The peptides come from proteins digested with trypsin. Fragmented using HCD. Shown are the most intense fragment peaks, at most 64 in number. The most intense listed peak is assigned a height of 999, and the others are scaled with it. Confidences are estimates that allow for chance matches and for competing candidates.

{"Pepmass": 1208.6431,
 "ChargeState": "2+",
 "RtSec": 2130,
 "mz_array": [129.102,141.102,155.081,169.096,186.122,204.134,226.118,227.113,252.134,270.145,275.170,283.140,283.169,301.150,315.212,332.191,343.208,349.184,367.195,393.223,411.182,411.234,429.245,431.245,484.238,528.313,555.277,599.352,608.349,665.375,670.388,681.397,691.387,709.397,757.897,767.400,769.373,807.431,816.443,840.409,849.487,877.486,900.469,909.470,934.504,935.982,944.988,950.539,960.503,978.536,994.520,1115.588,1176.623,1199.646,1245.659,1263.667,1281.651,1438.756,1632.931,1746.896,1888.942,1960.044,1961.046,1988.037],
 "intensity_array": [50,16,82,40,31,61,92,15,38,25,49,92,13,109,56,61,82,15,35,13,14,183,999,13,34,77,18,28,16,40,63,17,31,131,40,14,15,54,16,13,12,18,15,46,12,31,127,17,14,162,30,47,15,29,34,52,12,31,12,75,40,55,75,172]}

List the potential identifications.
RSVPPATPATPTSPATVDAAVPGAGK
Posterior probability: 99%
Other candidates: none in contention

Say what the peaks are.
y2 (204.134); y3 (275.170); y4 (332.191); y5 (429.245); y6 (528.313); y7 (599.352); y8 (670.388); y16 (1438.756); b3 (343.208); b6 (608.349); b7 (709.397); b9 (877.486); b10 (978.536); b12 (1176.623); b13 (1263.667); b17^2+ (816.443); b18 (1746.896); b19^2+ (909.470); b20^2+ (944.988); b21 (1988.037); b21^2+ (994.520); y1-18 (129.102); y2-18 (186.122); y9-18 (767.400); b2-17 (227.113); b7-18 (691.387); b13-18 (1245.659); b16-18^2+ (757.897); b17-18^2+ (807.431); b19-18^2+ (900.469); b20-18^2+ (935.982); a3 (315.212); a9 (849.487); a10 (950.539); a21 (1960.044); prec-18^2+ (1199.646); int. PA-28 (141.102); int. PG (155.081); int. PA (169.096); int. PGA (226.118); int. PAT-18 (252.134); int. PAT (270.145); int. PGAG (283.140); int. PPAT (367.195); int. PATVD (484.238); int. PATPTS (555.277); a21 M+1 (1961.046)

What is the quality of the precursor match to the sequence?
Expected m/z 1208.6452; deviation -1.7 ppm.